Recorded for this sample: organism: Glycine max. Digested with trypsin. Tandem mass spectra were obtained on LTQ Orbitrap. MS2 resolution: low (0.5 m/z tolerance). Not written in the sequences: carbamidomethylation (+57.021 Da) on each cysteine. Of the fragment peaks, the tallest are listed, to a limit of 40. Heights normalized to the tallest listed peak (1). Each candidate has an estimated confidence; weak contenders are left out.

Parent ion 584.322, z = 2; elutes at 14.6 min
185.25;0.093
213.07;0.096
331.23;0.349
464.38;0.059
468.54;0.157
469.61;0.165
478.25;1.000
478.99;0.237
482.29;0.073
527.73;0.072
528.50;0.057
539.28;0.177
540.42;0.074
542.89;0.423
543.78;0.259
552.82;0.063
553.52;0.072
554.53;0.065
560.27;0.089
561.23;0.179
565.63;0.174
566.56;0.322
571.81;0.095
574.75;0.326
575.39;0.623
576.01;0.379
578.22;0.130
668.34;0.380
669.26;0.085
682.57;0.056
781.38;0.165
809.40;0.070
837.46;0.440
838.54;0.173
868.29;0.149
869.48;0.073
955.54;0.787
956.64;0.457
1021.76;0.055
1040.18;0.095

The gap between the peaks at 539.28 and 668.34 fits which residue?
They sit 129.06 apart, and that matches glutamate (E) (residue mass 129.04).

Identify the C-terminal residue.
K, that is, lysine.

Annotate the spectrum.
y3 +PSK 331.23
y5 +AH 539.28
y6 +E 668.34
y7 +I 781.38
y9 +SS 955.54
y9++ 478.25
y10++ +V 527.73
b2 +LV 213.07
b8 837.46
b5-H2O 482.29
b7-H2O 682.57
a2 185.25
a8 809.40
parent-H2O++ 575.39
y5 iso1 540.42
y6 iso1 669.26
b8 iso1 838.54
y9 iso1 956.64

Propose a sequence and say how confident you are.
LVSSIEAHPSK 0.99